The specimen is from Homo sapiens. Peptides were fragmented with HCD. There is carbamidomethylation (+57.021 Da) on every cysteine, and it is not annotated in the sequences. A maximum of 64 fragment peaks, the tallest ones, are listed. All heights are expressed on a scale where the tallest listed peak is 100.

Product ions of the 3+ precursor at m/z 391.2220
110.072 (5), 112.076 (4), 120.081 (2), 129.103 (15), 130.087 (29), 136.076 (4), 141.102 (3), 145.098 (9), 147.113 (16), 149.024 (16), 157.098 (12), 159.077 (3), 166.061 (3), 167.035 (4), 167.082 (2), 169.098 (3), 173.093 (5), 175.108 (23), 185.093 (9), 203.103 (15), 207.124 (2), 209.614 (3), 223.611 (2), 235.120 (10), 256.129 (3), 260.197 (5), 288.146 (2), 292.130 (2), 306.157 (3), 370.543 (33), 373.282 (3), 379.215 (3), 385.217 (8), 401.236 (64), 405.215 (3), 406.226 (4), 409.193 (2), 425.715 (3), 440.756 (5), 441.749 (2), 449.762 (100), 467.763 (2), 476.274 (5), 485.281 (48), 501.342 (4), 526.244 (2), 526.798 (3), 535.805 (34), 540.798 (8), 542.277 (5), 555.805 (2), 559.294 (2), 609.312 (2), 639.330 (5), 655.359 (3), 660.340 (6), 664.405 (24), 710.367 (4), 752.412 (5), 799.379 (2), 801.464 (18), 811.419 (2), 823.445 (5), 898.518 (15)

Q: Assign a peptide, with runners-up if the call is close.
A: TTAPHYQLLK
Chance of being right: 0.99
Alternatives: none found

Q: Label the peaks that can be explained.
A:
mz,ion
147.113,y1 +K
260.197,y2 +L
373.282,y3 +L
501.342,y4 +Q
664.405,y5 +Y
801.464,y6 +H
401.236,y6 2+
898.518,y7 +P
449.762,y7 2+
485.281,y8 2+ +A
535.805,y9 2+ +T
203.103,b2 +TT
799.379,b7
129.103,y1-H2O
130.087,y1-NH3
526.798,y9-H2O 2+
185.093,b2-H2O
256.129,b3-H2O
175.108,a2
385.217,precursor-H2O 3+
141.102,AP-CO internal
145.098,TA-CO internal
169.098,AP internal
173.093,TA internal
207.124,PH-CO internal
235.120,PH internal
292.130,YQ internal
306.157,APH internal
405.215,YQL internal
526.244,PHYQ internal
542.277,HYQL internal
639.330,PHYQL internal
752.412,PHYQLL internal
110.072,immonium H
136.076,immonium Y

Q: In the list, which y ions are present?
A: y1, y2, y3, y4, y5, y6, y7, y8 and y9.